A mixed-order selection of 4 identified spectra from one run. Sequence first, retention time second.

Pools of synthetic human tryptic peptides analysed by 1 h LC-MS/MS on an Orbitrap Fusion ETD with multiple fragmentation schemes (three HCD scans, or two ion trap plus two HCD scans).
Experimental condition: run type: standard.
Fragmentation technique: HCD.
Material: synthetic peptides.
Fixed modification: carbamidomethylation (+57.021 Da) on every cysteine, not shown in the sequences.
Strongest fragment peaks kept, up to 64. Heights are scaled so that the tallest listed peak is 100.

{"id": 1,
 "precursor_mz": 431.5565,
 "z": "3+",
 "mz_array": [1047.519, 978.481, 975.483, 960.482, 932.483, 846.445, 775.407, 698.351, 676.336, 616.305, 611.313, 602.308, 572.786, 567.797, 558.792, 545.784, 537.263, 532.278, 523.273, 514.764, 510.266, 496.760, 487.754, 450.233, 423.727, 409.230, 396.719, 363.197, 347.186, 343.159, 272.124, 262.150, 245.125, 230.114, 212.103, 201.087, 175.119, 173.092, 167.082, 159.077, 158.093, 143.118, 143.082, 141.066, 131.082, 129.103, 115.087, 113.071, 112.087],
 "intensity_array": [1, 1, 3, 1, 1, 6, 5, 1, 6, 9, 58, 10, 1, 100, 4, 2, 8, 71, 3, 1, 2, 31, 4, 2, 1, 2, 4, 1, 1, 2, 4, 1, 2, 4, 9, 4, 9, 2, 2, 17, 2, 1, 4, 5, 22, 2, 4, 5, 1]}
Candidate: ASAAEAVRSSTSR [99%]
Annotation:
| m/z | ion |
|---|---|
| 112.087 | immonium R-NH3 |
| 115.087 | internal AA-CO |
| 131.082 | a2 |
| 141.066 | b2-H2O |
| 143.082 | internal AA |
| 158.093 | y1-NH3 |
| 159.077 | b2 |
| 173.092 | internal AE-CO |
| 175.119 | y1 |
| 201.087 | internal AE |
| 212.103 | b3-H2O |
| 230.114 | b3 |
| 245.125 | y2-NH3 |
| 262.150 | y2 |
| 272.124 | internal AAE |
| 343.159 | internal AAEA |
| 347.186 | y6++ |
| 363.197 | y3 |
| 396.719 | y7++ |
| 423.727 | y8-NH3++ |
| 450.233 | y4 |
| 487.754 | y9-H2O++ |
| 496.760 | y9++ |
| 523.273 | y10-H2O++ |
| 532.278 | y10++ |
| 537.263 | y5 |
| 558.792 | y11-H2O++ |
| 567.797 | y11++ |
| 602.308 | y12-H2O++ |
| 611.313 | y12++ |
| 676.336 | y6-NH3 |
| 775.407 | y7-NH3 |
| 846.445 | y8-NH3 |
| 975.483 | y9-NH3 |
tR = 14.6 min

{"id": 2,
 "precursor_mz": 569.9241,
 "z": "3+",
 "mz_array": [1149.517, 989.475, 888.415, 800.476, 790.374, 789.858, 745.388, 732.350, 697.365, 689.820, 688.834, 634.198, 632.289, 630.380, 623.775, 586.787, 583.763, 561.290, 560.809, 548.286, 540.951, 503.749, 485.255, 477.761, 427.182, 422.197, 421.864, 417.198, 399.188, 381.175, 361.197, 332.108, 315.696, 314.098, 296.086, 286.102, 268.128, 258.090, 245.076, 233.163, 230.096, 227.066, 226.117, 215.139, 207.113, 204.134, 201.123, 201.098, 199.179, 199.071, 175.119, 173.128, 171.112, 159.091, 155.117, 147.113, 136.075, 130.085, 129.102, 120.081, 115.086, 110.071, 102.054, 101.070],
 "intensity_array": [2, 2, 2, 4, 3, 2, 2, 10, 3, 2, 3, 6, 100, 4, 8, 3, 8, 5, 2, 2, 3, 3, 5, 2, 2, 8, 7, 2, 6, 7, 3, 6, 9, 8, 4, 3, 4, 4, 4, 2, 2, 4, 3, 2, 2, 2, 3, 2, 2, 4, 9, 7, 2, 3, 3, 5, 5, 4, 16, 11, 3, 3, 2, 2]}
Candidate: EDSIPCTCDLRWR [99%]
Annotation:
| m/z | ion |
|---|---|
| 102.054 | a1 |
| 159.091 | immonium W |
| 173.128 | internal SI-CO |
| 175.119 | y1 |
| 201.123 | internal SI |
| 227.066 | b2-H2O |
| 230.096 | internal PC-CO |
| 245.076 | b2 |
| 258.090 | internal PC |
| 314.098 | b3-H2O |
| 315.696 | y4++ |
| 332.108 | b3 |
| 361.197 | y2 |
| 427.182 | b4-H2O |
| 503.749 | y7++ |
| 583.763 | y8++ |
| 623.775 | y9-NH3++ |
| 630.380 | y4 |
| 632.289 | y9++ |
| 634.198 | internal PCTCD |
| 688.834 | y10++ |
| 732.350 | y11++ |
| 789.858 | y12++ |
| 888.415 | y6-NH3 |
| 989.475 | y7-NH3 |
tR = 34.5 min

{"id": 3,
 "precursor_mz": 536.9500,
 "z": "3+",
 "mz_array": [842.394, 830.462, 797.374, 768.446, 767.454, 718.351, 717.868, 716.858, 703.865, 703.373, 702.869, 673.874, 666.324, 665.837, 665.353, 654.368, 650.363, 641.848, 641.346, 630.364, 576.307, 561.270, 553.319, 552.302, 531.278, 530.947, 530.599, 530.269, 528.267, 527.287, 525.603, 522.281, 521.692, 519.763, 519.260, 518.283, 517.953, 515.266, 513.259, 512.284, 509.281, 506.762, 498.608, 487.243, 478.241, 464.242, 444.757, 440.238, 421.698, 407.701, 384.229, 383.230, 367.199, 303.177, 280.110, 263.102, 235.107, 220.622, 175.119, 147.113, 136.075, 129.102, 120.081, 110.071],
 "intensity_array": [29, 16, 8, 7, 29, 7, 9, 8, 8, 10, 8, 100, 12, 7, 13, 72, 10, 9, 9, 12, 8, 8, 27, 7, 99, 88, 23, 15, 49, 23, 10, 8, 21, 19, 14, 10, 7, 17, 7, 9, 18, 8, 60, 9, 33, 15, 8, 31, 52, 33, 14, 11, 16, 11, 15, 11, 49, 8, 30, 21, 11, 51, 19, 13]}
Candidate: DFSQRAHLTIHQR [99%]
Annotation:
| m/z | ion |
|---|---|
| 110.071 | immonium H |
| 120.081 | immonium F |
| 175.119 | y1 |
| 220.622 | y3++ |
| 235.107 | a2 |
| 263.102 | b2 |
| 303.177 | y2 |
| 384.229 | y6++ |
| 421.698 | b7++ |
| 440.238 | y3 |
| 478.241 | b8++ |
| 498.608 | y12+++ |
| 519.763 | b9-H2O++ |
| 530.947 | precursor-H2O+++ |
| 531.278 | precursor-NH3+++ |
| 553.319 | y4 |
| 576.307 | b10-H2O++ |
| 630.364 | y10++ |
| 654.368 | y5 |
| 665.353 | y11-NH3++ |
| 673.874 | y11++ |
| 717.868 | b12++ |
| 767.454 | y6 |
| 842.394 | b7 |
tR = 21.2 min

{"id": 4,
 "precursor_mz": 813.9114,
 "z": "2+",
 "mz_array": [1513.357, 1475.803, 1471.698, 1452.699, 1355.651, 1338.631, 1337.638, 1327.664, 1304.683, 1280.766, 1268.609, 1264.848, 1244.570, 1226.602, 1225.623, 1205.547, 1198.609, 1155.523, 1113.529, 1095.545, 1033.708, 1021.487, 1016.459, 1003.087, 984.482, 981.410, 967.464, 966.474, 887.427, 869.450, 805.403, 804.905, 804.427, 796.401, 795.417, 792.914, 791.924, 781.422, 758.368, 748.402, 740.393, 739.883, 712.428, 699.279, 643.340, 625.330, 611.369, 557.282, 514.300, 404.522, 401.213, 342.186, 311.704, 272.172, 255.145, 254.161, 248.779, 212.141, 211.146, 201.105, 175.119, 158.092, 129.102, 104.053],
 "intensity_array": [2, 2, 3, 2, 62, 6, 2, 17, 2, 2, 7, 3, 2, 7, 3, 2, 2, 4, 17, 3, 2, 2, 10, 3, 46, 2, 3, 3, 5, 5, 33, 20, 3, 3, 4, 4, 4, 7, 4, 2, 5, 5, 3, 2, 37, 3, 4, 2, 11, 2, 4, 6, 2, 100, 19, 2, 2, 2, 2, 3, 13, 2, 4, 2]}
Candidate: MPILREEDEIEPR [99%]
Annotation:
| m/z | ion |
|---|---|
| 104.053 | immonium M |
| 158.092 | y1-NH3 |
| 175.119 | y1 |
| 201.105 | a2 |
| 211.146 | internal PI |
| 254.161 | y2-H2O |
| 255.145 | y2-NH3 |
| 272.172 | y2 |
| 342.186 | b3 |
| 401.213 | y3 |
| 514.300 | y4 |
| 611.369 | b5 |
| 625.330 | y5-H2O |
| 643.340 | y5 |
| 739.883 | y12-NH3++ |
| 748.402 | y12++ |
| 758.368 | y6 |
| 804.905 | precursor-H2O++ |
| 805.403 | precursor-NH3++ |
| 869.450 | b7 |
| 966.474 | b8-H2O |
| 967.464 | b8-NH3 |
| 984.482 | b8 |
| 1016.459 | y8 |
| 1113.529 | b9 |
| 1155.523 | y9-NH3 |
| 1198.609 | a10 |
| 1226.602 | b10 |
| 1268.609 | y10-NH3 |
| 1327.664 | a11 |
| 1337.638 | b11-H2O |
| 1338.631 | b11-NH3 |
| 1355.651 | b11 |
| 1452.699 | b12 |
tR = 32.9 min